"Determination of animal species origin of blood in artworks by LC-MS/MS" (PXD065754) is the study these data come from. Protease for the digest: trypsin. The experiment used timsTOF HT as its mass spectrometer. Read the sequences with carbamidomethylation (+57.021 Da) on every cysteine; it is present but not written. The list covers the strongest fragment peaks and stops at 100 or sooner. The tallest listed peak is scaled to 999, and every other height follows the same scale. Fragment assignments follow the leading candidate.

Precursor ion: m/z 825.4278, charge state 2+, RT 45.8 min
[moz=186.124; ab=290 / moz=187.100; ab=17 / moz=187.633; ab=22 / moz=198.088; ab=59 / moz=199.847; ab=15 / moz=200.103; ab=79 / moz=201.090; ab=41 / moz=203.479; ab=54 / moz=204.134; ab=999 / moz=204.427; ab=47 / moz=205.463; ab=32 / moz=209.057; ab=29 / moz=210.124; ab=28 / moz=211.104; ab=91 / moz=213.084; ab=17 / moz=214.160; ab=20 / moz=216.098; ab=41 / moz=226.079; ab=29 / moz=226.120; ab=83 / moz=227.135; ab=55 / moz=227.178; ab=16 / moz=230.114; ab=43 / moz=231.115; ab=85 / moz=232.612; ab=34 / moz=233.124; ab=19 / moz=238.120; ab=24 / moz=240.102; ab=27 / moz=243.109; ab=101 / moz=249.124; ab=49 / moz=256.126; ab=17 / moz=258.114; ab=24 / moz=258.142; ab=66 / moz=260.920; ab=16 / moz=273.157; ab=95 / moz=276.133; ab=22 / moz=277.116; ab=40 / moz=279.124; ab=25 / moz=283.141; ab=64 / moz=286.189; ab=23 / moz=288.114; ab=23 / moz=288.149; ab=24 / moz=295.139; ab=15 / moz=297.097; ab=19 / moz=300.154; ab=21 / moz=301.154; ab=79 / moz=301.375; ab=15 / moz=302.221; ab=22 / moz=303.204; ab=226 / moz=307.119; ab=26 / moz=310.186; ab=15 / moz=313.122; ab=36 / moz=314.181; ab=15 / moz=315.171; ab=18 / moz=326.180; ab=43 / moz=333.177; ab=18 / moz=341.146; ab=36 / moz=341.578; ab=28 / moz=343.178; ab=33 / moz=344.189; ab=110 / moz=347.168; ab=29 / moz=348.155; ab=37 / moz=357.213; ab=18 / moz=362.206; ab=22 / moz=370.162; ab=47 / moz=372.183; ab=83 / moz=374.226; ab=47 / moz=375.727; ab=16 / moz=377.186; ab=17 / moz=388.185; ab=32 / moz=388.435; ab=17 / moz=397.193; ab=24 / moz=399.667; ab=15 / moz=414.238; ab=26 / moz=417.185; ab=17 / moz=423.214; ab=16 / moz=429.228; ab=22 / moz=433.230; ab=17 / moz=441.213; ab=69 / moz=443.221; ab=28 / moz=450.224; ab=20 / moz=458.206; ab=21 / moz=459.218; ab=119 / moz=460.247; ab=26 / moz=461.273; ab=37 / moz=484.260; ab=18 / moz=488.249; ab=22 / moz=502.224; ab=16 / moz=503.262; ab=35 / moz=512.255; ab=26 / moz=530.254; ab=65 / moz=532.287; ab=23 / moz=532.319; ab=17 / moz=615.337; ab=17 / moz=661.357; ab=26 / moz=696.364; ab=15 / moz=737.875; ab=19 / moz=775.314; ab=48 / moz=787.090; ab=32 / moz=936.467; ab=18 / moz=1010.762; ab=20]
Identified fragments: 204.13 (y2) | 186.12 (y2-H2O) | 303.20 (y3) | 459.22 (b5) | 344.19 (b4) | 273.16 (int SGK) | 441.21 (b5-H2O) | 258.14 (int SAV) | 530.25 (b6) | 198.09 (b3-H2O) | 230.11 (int ASA) | 326.18 (b4-H2O) | 216.10 (b3) | 348.16 (int FEA) | 461.27 (y5) | 388.19 (int SGKD) | 347.17 (int AQF) | 512.26 (b6-H2O) | 661.36 (y7) | 300.15 (int DAI) | 737.88 (y15-NH3++) | 936.47 (y9) | 357.21 (y4-NH3) | 532.32 (y6) | 696.36 (b8-H2O)
Top candidate: ASGKDAIAQFEASAVGK
Probability correct: 0.99
Formula: C71H116N20O25; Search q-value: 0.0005; Observed mass: 1648.841 Da